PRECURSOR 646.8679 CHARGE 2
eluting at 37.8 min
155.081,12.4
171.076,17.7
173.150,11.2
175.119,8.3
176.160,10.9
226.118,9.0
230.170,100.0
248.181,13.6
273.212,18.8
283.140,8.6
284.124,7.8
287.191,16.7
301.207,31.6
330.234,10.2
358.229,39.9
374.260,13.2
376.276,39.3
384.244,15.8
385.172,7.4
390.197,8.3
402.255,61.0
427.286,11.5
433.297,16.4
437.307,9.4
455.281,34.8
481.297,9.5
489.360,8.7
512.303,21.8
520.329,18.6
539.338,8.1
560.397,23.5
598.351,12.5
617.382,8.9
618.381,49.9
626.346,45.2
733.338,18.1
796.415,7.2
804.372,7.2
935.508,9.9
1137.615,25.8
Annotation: {"376.28": "y1", "489.36": "y2", "560.40": "y3", "935.51": "y6", "358.23": "b1", "733.34": "b4", "804.37": "b5", "330.23": "a1", "230.17": "intact tag"}
Peptide matches:
  (tmt)-QMEDALK(tmt) - very likely
Modifications: a TMT 6/10/11-plex tag on the N-terminus and a TMT 6/10/11-plex tag on K7; Monoisotopic mass: 1291.7212 Da; Precursor mass error: +0.1 ppm; Intensity explained: 32%; Backbone bonds with an ion: 4 of 6; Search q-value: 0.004; Protein: Hemocyanin type 1 (A0A7R6RYX0); Residues: 2595-2601; Neutral mass: 1291.721 Da; Order not fixed by the main ion series: M2-D4

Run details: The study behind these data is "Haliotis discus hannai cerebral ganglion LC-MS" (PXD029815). Sampled organism(s): Haliotis discus hannai. Digestion: trypsin. Instrument and fragmentation method: LTQ FT, HCD.